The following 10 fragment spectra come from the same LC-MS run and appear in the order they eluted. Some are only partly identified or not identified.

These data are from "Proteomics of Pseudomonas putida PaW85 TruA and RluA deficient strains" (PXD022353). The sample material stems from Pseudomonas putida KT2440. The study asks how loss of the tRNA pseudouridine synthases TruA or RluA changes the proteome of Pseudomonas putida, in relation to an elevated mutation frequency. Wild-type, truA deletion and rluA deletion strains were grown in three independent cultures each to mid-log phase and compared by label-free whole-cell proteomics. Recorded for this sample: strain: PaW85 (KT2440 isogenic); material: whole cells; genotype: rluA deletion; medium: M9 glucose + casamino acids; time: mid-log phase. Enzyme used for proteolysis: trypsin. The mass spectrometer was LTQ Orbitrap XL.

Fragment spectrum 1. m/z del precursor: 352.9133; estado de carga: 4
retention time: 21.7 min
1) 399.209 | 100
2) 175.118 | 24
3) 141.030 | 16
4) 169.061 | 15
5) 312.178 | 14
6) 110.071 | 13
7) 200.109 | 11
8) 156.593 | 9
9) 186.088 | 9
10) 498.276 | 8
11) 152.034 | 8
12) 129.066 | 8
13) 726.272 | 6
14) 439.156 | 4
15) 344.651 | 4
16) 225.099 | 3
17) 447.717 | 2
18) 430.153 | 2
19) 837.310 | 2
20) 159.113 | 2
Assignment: GQDNTHGNSVSHR, highly likely, 90%
Annotation:
* 175.118 = y1
* 312.178 = y2
* 156.593 = y2^2+
* 399.209 = y3
* 200.109 = y3^2+
* 498.276 = y4
* 186.088 = b2
* 169.061 = b2-NH3
* 225.099 = internal SH
* 110.071 = Imm-H

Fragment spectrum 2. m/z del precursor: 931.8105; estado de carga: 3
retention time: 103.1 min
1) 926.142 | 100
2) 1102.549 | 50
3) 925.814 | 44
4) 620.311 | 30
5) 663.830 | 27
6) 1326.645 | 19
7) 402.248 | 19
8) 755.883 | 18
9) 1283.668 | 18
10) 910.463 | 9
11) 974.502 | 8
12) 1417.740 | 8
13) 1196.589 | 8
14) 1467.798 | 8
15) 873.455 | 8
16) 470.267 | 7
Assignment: RLIEIANETGADAISHGATGKGNDQVR, highly likely, 90%
Annotation:
* 402.248 = y3
* 873.455 = y8
* 974.502 = y9
* 1102.549 = y11
* 620.311 = y12^2+
* 1326.645 = y13
* 663.830 = y13^2+
* 755.883 = y15^2+
* 470.267 = b8^2+
* 1283.668 = b12
* 1467.798 = b14
* 910.463 = b18^2+
* 1196.589 = b24^2+
* 925.814 = parent-H2O^3+
* 926.142 = parent-NH3^3+

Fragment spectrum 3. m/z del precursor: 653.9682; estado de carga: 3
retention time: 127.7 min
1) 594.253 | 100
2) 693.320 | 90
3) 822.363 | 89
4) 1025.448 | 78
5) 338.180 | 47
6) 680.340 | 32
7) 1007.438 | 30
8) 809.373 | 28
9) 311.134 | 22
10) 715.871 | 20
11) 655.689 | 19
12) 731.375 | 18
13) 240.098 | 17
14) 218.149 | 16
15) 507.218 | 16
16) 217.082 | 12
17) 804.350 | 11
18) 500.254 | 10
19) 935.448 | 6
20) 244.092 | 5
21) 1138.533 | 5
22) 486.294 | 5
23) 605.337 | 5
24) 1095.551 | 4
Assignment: GGEISHVESEIEVSC(+57.02)EAK, almost certain, 99%
Annotation:
* 218.149 = y2
* 507.218 = y4
* 594.253 = y5
* 693.320 = y6
* 822.363 = y7
* 935.448 = y8
* 244.092 = b3
* 680.340 = b7
* 809.373 = b8
* 1025.448 = b10
* 1138.533 = b11
* 804.350 = y7-H2O
* 1007.438 = b10-H2O
* 217.082 = internal ES
* 338.180 = internal ISH

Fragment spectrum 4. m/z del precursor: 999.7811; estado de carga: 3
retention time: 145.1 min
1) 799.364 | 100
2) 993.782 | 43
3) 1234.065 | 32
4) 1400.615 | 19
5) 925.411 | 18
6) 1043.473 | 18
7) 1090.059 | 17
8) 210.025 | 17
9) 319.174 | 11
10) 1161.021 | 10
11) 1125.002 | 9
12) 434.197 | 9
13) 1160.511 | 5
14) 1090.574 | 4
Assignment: ESGASVFAYHVHDPERYGVAEFDDSGR, highly likely, 90%
Annotation:
* 319.174 = y3
* 434.197 = y4
* 799.364 = y14^2+
* 925.411 = y16^2+
* 1043.473 = y18^2+
* 1125.002 = y19^2+
* 1160.511 = y20^2+
* 1234.065 = y21^2+
* 1400.615 = b13
* 993.782 = parent-H2O^3+
* 1161.021 = y20^2+ isotope

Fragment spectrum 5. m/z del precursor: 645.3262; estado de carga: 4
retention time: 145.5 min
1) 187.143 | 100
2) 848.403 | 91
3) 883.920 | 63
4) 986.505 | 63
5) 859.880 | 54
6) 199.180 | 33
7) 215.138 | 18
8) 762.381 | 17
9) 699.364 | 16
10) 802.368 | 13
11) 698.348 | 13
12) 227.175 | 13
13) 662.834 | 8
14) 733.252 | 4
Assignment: LLADTANLAGDQADELREQIHER, highly likely, 90%
Annotation:
* 662.834 = y10^2+
* 698.348 = y11^2+
* 762.381 = y12^2+
* 848.403 = y14^2+
* 883.920 = y15^2+
* 227.175 = b2
* 699.364 = b7
* 199.180 = a2

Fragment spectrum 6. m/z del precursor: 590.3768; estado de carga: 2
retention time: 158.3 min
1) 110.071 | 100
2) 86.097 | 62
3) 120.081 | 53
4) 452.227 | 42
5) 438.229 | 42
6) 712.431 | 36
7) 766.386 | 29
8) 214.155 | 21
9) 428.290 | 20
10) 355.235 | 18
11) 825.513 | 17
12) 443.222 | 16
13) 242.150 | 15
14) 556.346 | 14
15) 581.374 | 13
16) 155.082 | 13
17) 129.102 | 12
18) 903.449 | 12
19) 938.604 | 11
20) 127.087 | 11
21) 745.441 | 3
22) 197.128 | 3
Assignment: QLLLGVGAPLAK, more likely than not, 65% or QLILGVGAPLAK, less likely, 20%
The sequence fits with Ile and with Leu.
Annotation (best match):
* 428.290 = y4
* 556.346 = y6
* 712.431 = y8
* 825.513 = y9
* 938.604 = y10
* 242.150 = b2
* 355.235 = b3
* 129.102 = y1-H2O
* 214.155 = a2
* 581.374 = parent-H2O^2+
* 86.097 = Imm-L/I

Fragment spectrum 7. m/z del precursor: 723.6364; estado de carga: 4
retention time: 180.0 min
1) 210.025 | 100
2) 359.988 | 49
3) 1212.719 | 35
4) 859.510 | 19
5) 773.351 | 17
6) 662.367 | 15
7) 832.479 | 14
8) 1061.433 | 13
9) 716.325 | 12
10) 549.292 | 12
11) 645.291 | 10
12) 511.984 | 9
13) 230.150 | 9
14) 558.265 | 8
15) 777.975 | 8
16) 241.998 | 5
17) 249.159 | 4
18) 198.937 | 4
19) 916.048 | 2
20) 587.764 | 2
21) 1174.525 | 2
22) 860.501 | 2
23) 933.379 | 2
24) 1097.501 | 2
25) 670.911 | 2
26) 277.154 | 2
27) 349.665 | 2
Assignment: RNDTASAGC(+57.02)QLYLTKPLGIGILTTAEK, almost certain, 99%
Annotation:
* 549.292 = y5
* 662.367 = y6
* 832.479 = y8
* 1212.719 = y12
* 670.911 = y13^2+
* 777.975 = y15^2+
* 859.510 = y16^2+
* 916.048 = y17^2+
* 558.265 = b5
* 645.291 = b6
* 716.325 = b7
* 773.351 = b8
* 933.379 = b9
* 1061.433 = b10
* 1174.525 = b11
* 587.764 = b11^2+
* 349.665 = b7-H2O^2+
* 230.150 = internal TK
* 249.159 = internal LY-CO
* 277.154 = internal LY

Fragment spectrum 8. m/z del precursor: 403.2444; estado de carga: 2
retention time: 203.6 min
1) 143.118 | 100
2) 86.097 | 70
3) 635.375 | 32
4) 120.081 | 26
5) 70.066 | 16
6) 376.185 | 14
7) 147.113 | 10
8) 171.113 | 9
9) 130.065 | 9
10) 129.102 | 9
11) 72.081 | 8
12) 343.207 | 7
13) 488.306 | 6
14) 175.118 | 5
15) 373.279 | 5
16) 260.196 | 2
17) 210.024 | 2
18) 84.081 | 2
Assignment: GLFDLLK, almost certain, 99%
Annotation:
* 147.113 = y1
* 260.196 = y2
* 373.279 = y3
* 488.306 = y4
* 635.375 = y5
* 171.113 = b2
* 129.102 = y1-H2O
* 143.118 = a2
* 376.185 = internal LFD
* 84.081 = Imm-K-NH3
* 86.097 = Imm-L/I
* 120.081 = Imm-F

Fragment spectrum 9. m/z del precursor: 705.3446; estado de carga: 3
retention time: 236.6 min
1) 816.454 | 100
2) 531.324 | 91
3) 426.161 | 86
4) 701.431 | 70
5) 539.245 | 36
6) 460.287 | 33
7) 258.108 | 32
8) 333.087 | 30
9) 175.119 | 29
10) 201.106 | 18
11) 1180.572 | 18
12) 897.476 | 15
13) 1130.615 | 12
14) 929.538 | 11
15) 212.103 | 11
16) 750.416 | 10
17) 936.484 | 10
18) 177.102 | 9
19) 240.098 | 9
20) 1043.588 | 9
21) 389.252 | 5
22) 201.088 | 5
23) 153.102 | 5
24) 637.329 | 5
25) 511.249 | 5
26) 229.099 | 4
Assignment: (-17.03)-QGAEGLC(+57.02)GDLSNLDGLAATIR, almost certain, 99%
Annotation:
* 175.119 = y1
* 389.252 = y3
* 460.287 = y4
* 531.324 = y5
* 701.431 = y7
* 816.454 = y8
* 929.538 = y9
* 1043.588 = y10
* 1130.615 = y11
* 240.098 = b3
* 426.161 = b5
* 539.245 = b6
* 212.103 = a3
* 511.249 = a6
* 201.088 = internal AE
* 258.108 = internal GAE
* 333.087 = internal C(+57.02)GD

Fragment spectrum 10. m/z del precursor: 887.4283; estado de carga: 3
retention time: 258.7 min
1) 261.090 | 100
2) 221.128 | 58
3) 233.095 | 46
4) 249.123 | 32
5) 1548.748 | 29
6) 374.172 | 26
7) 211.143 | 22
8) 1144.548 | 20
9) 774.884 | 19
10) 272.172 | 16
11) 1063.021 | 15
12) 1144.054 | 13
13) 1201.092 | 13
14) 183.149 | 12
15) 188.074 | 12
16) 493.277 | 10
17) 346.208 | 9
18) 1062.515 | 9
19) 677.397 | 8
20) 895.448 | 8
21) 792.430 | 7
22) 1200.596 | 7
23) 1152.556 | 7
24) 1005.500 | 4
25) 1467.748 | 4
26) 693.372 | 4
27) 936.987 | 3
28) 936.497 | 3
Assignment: MELYDAIGYHAFEQSLDALFAQK, highly likely, 90%
Annotation:
* 346.208 = y3
* 493.277 = y4
* 677.397 = y6
* 792.430 = y7
* 1467.748 = y13
* 1062.515 = y19^2+
* 1144.054 = y20^2+
* 1200.596 = y21^2+
* 261.090 = b2
* 374.172 = b3
* 233.095 = a2
* 1063.021 = y19^2+ isotope
* 1144.548 = y20^2+ isotope
* 1201.092 = y21^2+ isotope